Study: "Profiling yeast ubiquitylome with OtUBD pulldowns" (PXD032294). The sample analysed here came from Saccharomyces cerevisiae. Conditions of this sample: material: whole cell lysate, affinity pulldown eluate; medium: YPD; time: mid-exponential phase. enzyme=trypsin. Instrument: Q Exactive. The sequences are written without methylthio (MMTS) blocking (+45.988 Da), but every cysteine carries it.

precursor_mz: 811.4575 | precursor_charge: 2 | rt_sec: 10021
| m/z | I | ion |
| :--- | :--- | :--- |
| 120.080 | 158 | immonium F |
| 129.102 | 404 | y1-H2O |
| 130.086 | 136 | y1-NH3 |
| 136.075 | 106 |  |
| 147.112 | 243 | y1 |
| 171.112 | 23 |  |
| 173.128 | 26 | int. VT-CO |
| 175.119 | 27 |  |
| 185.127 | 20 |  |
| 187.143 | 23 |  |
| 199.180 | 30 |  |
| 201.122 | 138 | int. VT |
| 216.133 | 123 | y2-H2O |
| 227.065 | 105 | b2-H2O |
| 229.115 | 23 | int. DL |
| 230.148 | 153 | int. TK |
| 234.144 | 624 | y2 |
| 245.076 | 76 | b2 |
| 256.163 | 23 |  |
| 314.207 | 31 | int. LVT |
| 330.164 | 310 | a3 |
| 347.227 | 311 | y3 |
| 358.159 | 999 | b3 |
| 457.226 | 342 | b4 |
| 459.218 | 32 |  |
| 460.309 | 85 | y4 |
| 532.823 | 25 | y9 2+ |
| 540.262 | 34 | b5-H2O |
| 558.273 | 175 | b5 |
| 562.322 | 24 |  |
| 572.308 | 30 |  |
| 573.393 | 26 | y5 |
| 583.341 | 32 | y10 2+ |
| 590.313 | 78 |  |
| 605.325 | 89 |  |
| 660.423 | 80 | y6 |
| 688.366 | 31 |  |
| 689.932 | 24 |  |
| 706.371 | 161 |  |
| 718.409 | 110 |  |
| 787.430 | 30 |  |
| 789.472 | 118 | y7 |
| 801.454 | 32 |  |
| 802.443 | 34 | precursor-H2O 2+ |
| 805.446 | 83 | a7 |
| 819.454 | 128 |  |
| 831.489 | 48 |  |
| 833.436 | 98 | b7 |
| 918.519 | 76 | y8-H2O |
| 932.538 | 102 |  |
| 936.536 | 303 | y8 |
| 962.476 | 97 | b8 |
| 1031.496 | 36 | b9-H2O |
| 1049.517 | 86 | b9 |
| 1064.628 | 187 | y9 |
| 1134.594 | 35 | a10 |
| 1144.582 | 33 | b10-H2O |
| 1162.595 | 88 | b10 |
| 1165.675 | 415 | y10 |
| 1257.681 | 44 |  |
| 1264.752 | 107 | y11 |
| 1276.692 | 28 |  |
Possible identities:
1) [Acetyl]-SDLVTKFESLIISK (confidence 0.99)
Molecular formula: C74H124N16O24; Protein's organism: Saccharomyces cerevisiae; Measured neutral mass: 1620.900 Da; Residues whose order the peaks leave open: S1-D2